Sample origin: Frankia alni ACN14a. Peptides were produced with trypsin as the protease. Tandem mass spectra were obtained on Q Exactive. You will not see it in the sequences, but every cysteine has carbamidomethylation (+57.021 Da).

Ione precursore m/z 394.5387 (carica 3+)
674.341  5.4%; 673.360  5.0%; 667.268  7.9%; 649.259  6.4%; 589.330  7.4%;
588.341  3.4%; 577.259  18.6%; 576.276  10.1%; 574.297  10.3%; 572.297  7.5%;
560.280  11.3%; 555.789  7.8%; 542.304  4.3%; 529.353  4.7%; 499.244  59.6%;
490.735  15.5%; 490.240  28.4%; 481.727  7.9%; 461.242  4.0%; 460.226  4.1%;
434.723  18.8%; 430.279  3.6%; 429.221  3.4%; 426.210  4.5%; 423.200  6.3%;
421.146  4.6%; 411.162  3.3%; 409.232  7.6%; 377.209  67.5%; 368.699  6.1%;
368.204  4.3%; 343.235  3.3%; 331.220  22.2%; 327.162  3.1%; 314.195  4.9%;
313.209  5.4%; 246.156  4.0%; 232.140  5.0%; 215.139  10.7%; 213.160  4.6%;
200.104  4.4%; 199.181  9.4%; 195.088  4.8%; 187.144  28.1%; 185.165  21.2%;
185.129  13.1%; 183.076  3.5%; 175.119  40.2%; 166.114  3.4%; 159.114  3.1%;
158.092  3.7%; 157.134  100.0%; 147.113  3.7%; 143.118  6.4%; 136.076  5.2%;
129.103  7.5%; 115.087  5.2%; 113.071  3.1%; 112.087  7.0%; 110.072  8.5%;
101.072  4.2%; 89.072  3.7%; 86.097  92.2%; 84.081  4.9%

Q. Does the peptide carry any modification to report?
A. No reportable modification.

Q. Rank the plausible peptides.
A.
#1 AIEDGHLDRR (confidence 0.99)

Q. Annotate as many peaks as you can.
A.
m/z 86.10: Imm-L/I
m/z 110.07: Imm-H
m/z 112.09: Imm-R-NH3
m/z 157.13: a2+
m/z 158.09: y1-NH3+
m/z 166.11: y2++
m/z 175.12: y1+
m/z 185.13: b2+
m/z 195.09: internal-GH
m/z 313.21: y2-H2O+
m/z 314.20: y2-NH3+
m/z 331.22: y2+
m/z 368.20: y6-H2O++
m/z 368.70: y6-NH3++
m/z 377.21: y6++
m/z 423.20: internal-DGHL
m/z 426.21: y7-NH3++
m/z 429.22: y3-NH3+
m/z 434.72: y7++
m/z 490.24: y8-H2O++
m/z 490.74: y8-NH3++
m/z 499.24: y8++
m/z 542.30: y4-NH3+
m/z 555.79: y9++

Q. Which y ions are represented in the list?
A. y1, y2, y6, y7, y8 and y9.

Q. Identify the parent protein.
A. Two component response regulator (FRAAL4532, Q0RH59), residues 212 to 221.

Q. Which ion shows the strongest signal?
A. The ion a2+ gives the peak at m/z 157.134; it corresponds to the first 2 residues (AI), charge 1+, minus CO.